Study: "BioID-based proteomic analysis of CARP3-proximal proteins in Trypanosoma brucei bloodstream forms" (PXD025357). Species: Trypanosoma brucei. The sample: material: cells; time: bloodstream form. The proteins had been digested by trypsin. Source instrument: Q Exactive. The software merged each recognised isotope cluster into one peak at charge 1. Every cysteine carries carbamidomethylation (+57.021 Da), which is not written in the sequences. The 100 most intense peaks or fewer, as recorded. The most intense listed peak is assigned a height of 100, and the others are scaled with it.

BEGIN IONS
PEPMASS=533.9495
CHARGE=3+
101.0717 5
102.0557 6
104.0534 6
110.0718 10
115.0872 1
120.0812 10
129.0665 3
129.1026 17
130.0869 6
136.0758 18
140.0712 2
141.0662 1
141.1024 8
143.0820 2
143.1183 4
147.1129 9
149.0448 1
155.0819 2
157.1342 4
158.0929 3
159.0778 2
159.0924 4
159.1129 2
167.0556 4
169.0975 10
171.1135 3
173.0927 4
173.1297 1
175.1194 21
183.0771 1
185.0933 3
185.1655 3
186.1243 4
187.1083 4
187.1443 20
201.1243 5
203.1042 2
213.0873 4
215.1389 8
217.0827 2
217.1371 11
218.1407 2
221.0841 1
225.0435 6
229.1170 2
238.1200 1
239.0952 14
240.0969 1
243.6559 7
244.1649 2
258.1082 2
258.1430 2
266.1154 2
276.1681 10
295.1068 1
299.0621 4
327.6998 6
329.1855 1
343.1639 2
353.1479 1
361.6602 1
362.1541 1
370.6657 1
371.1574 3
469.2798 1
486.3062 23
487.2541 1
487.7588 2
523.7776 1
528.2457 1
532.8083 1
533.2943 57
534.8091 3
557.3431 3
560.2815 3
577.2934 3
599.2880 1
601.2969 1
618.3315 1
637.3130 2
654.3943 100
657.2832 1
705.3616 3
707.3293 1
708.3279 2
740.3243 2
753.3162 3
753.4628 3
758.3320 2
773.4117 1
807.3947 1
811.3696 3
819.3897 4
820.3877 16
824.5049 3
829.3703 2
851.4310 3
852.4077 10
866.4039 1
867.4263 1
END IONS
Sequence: ETASTNATAVPAPITR, probability 0.90
Modifications: none
Theoretical neutral mass: 1598.8264 Da
Precursor error: +0.2 ppm
Explained intensity: 35%
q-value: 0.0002
Organism: Trypanosoma brucei
Precursor neutral mass: 1598.827 Da
Stretches of unproven order: E1-T8, P13-I14
Ion assignments: {"102.06": "a1", "158.09": "y1-NH3", "175.12": "y1", "186.12": "y3-H2O++", "203.10": "a2", "213.09": "b2-H2O", "243.66": "y4++", "276.17": "y2", "327.70": "y6++", "371.16": "b4-H2O", "469.28": "y4-NH3", "486.31": "y4", "557.34": "y5", "654.39": "y6", "657.28": "b7-H2O", "753.46": "y7", "758.33": "b8-H2O", "824.50": "y8", "829.37": "b9-H2O"}